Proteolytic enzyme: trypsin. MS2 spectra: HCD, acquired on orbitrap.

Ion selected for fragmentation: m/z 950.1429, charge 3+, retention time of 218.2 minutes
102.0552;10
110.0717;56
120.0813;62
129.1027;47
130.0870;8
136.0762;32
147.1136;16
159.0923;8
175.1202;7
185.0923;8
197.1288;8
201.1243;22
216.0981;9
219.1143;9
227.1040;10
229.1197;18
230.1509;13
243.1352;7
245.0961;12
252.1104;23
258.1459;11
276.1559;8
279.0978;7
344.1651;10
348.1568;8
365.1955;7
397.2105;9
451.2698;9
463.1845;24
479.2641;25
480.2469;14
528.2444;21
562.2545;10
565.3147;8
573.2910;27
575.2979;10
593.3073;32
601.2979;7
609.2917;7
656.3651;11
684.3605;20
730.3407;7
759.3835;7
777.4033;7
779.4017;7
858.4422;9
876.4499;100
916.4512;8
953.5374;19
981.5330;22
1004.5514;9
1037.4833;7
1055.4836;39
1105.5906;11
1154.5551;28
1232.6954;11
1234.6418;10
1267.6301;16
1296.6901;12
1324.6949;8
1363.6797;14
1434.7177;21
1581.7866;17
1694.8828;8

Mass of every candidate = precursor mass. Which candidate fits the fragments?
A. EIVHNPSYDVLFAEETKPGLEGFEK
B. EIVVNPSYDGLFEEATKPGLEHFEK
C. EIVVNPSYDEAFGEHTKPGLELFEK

The answer is A, EIVHNPSYDVLFAEETKPGLEGFEK. Looking at matched b and y ions, we get 20 for A, 5 for B and 4 for C.

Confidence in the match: firm, 99%
Ion assignments:
  102.0552 a1+
  110.0717 imm. H
  120.0813 imm. F
  129.1027 y1-H2O+
  130.0870 y1-NH3+
  136.0762 imm. Y
  147.1136 y1+
  185.0923 int PS
  219.1143 int FA
  230.1509 int TK
  243.1352 b2+
  252.1104 int HN
  258.1459 y2-H2O+
  276.1559 y2+
  279.0978 int YD
  348.1568 int PSY
  397.2105 int PGLE
  451.2698 a4+
  463.1845 int PSYD
  479.2641 b4+
  480.2469 y4+
  528.2444 b9++
  562.2545 int PSYDV
  565.3147 a5+
  575.2979 b5-H2O+
  593.3073 b5+
  601.2979 int PGLEGF
  609.2917 y5+
  759.3835 b7-H2O+
  779.4017 y7+
  858.4422 y8-H2O+
  876.4499 y8+
  1004.5514 y9+
  1037.4833 b9-H2O+
  1055.4836 b9+
  1105.5906 y10+
  1154.5551 b10+
  1234.6418 y11+
  1267.6301 b11+
  1363.6797 y12+
  1434.7177 y13+
  1581.7866 y14+
  1694.8828 y15+